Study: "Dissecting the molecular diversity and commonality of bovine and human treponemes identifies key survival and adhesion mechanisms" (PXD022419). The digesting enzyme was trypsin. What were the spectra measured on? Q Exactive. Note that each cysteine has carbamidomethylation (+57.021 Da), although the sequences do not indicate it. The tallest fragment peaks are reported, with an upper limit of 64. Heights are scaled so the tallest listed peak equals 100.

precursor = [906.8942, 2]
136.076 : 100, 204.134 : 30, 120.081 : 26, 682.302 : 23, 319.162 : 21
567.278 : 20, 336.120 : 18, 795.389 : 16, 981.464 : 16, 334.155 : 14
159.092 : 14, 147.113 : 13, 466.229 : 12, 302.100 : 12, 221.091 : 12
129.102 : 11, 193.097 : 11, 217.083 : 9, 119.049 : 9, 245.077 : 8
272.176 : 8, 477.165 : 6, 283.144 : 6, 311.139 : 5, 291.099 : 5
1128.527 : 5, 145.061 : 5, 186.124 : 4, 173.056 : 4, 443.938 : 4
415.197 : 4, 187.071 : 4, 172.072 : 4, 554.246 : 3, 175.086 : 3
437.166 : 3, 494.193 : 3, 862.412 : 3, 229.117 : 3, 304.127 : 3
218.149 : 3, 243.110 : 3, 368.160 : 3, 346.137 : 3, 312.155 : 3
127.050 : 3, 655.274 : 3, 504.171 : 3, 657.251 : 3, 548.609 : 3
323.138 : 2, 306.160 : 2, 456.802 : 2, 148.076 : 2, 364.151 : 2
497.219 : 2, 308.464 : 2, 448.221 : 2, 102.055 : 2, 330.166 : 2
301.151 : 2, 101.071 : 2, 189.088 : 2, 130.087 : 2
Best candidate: YGDEGYFWIDTFDGK (confidence 99%)
Modifications: none
Elemental formula: C86H109N17O27
Error: +3.3 ppm
Residues whose order the peaks leave open: Y1-G2, E4-Y6
Fragment matches: 147.113: y1 +K, 204.134: y2 +G, 319.162: y3 +D, 466.229: y4 +F, 567.278: y5 +T, 682.302: y6 +D, 795.389: y7 +I, 981.464: y8 +W, 1128.527: y9 +F, 221.091: b2 +YG, 336.120: b3 +D, 129.102: y1-H2O, 130.087: y1-NH3, 186.124: y2-H2O, 301.151: y3-H2O, 448.221: y4-H2O, 504.171: b5-H2O, 193.097: a2, 145.061: internal-GD-CO, 173.056: internal-GD, 187.071: internal-EG, 189.088: internal-DT-CO, 217.083: internal-DT, 229.117: internal-ID, 245.077: internal-DE, 283.144: internal-YF-CO, 302.100: internal-GDE, 306.160: internal-FW-CO, 311.139: internal-YF, 312.155: internal-IDT-H2O, 330.166: internal-IDT, 334.155: internal-FW, 346.137: internal-DTF-H2O, 364.151: internal-DTF, 368.160: internal-GYF, 415.197: internal-WID, 497.219: internal-YFW, 102.055: imm. E, 120.081: imm. F, 136.076: imm. Y, 159.092: imm. W